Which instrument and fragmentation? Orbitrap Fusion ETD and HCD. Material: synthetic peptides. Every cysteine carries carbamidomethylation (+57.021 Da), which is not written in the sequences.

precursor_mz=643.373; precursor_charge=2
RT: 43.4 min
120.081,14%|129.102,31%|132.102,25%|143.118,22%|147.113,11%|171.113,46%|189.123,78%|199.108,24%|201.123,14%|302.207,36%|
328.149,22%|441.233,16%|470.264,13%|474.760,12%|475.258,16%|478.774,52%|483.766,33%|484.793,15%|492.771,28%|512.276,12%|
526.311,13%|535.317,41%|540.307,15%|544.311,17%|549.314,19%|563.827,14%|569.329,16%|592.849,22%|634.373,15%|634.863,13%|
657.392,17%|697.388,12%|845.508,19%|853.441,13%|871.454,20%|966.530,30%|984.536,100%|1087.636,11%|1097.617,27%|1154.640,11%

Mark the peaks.
132.10 y1, 189.12 y2, 302.21 y3, 845.51 y8, 1087.64 y10, 592.85 y11²⁺, 199.11 b2, 328.15 b3, 441.23 b4, 569.33 b5, 697.39 b6, 871.45 b8, 984.54 b9, 492.77 b9²⁺, 1097.62 b10, 549.31 b10²⁺, 1154.64 b11, 535.32 y10-H2O²⁺, 853.44 b8-H2O, 966.53 b9-H2O, 483.77 b9-H2O²⁺, 540.31 b10-H2O²⁺, 171.11 a2, 634.37 p-H2O²⁺, 634.86 p-NH3²⁺, 201.12 internal-SL

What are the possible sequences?
TPELKQSSLLGL
How sure: confident
Alternatives: -

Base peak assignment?
Peak at m/z 984.536, assigned b9: the first 9 residues (TPELKQSSL), charge 1+.

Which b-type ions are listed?
b2, b3, b4, b5, b6, b8, b9, b10 and b11.

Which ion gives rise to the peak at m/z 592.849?
Assignment for m/z 592.849: y11²⁺, i.e. the last 11 residues (PELKQSSLLGL), charge 2+.